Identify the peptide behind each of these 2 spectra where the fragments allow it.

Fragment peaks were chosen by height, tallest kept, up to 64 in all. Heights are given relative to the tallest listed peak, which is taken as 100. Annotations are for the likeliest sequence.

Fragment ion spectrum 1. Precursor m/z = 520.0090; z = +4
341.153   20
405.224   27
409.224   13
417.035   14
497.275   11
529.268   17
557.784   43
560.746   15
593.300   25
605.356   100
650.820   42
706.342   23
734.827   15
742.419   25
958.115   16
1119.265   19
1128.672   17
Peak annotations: 409.224 is y3; 605.356 is y5; 742.419 is y6; 529.268 is y9^2+; 557.784 is y10^2+; 593.300 is y11^2+; 650.820 is y12^2+; 497.275 is y9-CH4SO^2+; 706.342 is y13-NH3^2+; 405.224 is int(AHPV)
Proposed peptide: IYQFPQDAGPM[Oxidation]AHPVRPH (fair, 75%); IYQFPQDAGP[Oxidation]MAHPVRPH (speculative, 10%)
Localization is not certain.

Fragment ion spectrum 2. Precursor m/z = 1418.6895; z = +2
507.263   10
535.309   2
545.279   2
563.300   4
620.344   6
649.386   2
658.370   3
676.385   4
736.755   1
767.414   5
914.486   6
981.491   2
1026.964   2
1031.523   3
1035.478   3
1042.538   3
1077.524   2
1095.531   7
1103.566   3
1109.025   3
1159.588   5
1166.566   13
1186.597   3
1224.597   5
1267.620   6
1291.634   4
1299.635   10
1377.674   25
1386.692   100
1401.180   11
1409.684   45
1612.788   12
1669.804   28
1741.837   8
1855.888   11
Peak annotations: 507.263 is y4; 620.344 is y5; 767.414 is y6; 914.486 is y7; 1042.538 is y8; 1186.597 is y10; 1612.788 is y14; 1669.804 is y15; 563.300 is b6; 676.385 is b7; 981.491 is b10; 1095.531 is b11; 1166.566 is b12; 545.279 is b6-H2O; 658.370 is b7-H2O; 1077.524 is b11-H2O; 1159.588 is b13-CH4SO; 1409.684 is parent-NH3^2+
Proposed peptide: HTGPGILSM[Oxidation]ANAGPNTNGSQFFIC[Carbamidomethyl]TVK isolated at M+1 (good, 90%)

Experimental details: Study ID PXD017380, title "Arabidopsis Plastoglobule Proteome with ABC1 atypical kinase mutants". The sample material stems from Arabidopsis thaliana. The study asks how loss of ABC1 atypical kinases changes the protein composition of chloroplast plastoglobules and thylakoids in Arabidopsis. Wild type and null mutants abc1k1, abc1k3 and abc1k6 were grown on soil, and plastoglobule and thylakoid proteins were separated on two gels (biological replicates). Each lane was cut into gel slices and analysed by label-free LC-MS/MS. The digestion used trypsin. The spectra were recorded on Q Exactive.